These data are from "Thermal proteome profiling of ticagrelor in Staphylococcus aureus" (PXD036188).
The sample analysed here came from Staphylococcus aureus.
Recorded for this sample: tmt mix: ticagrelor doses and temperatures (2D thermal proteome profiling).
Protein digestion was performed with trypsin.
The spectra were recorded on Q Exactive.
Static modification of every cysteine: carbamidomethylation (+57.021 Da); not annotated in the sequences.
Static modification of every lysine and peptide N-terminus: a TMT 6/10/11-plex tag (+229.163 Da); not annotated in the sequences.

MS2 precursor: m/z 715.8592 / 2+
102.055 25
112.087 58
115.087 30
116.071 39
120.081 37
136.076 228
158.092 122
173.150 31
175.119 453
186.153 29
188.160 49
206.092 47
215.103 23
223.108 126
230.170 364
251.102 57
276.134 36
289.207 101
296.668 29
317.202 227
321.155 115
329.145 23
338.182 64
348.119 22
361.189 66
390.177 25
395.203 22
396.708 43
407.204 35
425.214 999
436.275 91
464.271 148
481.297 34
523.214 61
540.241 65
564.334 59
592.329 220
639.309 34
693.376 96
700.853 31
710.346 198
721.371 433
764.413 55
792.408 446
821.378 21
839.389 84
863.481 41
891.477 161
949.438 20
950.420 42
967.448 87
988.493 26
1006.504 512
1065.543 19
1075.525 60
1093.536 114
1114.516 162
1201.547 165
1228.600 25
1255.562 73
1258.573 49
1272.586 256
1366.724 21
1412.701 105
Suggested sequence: SFQEAVDSYR (0.99)
PTMs: only the fixed ones
Formula: C60[13C]4H96N15[15N]O21
Calculated monoisotopic mass: 1429.7040 Da
Precursor error: -0.1 ppm
Matched intensity: 84%
Bonds covered: 9 of 9
Measured neutral mass: 1429.704 Da
Stretches of unproven order: none
Interpreted peaks: 102.055 -> imm(E), 112.087 -> imm(R-NH3), 120.081 -> imm(F), 136.076 -> imm(Y), 158.092 -> y1-NH3, 175.119 -> y1, 215.103 -> internal VD, 223.108 -> internal SY-CO, 230.170 -> cleaved tag, 251.102 -> internal SY, 276.134 -> internal FQ, 289.207 -> a1, 317.202 -> b1, 321.155 -> y2-NH3, 329.145 -> internal QEA, 338.182 -> y2, 407.204 -> y3-H2O, 425.214 -> y3, 436.275 -> a2, 464.271 -> b2, 523.214 -> y4-NH3, 540.241 -> y4, 564.334 -> a3, 592.329 -> b3, 639.309 -> y5, 693.376 -> a4, 710.346 -> y6, 721.371 -> b4, 764.413 -> a5, 792.408 -> b5, 821.378 -> y7-H2O, 839.389 -> y7, 863.481 -> a6, 891.477 -> b6, 949.438 -> y8-H2O, 950.420 -> y8-NH3, 967.448 -> y8, 988.493 -> b7-H2O, 1006.504 -> b7, 1065.543 -> a8, 1075.525 -> b8-H2O, 1093.536 -> b8, 1114.516 -> y9